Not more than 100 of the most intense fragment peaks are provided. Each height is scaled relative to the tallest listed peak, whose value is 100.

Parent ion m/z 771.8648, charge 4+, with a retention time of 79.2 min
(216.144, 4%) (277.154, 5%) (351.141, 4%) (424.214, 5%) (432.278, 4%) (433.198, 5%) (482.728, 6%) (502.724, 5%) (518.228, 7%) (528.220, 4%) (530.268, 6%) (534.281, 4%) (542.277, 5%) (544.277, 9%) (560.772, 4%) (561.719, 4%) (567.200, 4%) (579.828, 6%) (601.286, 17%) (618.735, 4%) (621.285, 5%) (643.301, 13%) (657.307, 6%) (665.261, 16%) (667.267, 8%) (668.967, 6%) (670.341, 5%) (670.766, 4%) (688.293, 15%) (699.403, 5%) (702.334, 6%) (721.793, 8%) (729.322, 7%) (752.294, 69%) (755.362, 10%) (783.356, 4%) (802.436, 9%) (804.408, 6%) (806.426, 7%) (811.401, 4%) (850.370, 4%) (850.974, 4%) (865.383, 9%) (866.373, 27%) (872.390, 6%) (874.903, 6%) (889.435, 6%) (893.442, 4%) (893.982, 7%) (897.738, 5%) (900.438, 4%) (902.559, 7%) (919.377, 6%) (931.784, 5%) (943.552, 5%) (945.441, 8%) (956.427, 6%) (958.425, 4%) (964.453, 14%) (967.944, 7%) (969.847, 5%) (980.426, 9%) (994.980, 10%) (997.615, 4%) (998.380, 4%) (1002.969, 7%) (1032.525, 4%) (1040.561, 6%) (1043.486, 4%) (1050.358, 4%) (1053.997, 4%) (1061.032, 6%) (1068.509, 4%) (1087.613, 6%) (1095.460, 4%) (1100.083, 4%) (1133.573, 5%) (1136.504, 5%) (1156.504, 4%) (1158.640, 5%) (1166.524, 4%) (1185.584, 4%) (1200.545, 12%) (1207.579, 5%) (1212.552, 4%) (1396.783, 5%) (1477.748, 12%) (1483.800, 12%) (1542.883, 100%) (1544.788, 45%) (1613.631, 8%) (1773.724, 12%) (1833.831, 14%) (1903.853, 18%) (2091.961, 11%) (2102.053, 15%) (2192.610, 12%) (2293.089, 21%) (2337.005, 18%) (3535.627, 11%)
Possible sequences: {"VLYDAELSQM(+15.99)QTHVSDTSVVLSM(+15.99)DNNR": "strong"}
Modifications: oxidation on M10 and oxidation on M23 | Molecular formula: C127H206N36O49S2 | Theoretical neutral mass: 3083.4176 Da | Protein match: Keratin, type II cytoskeletal 4 (KRT4, P19013) | Species: Homo sapiens | Precursor neutral mass: 3083.430 Da | Stretches of unproven order: V1-L7, S8-M10, Q11-D16, S18-V19, D24-R27
Annotated peaks:
433.20  y7^2
482.73  y8^2
518.23  y4
544.28  b5-H2O
665.26  y5
752.29  y6
804.41  b7
865.38  y7
964.45  y8
967.94  b17^2
1166.52  b10
1833.83  b16

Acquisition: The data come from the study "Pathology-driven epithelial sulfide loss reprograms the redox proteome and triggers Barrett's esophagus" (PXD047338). Source organism: Homo sapiens. Protease used: trypsin. Source instrument: timsTOF Pro 2.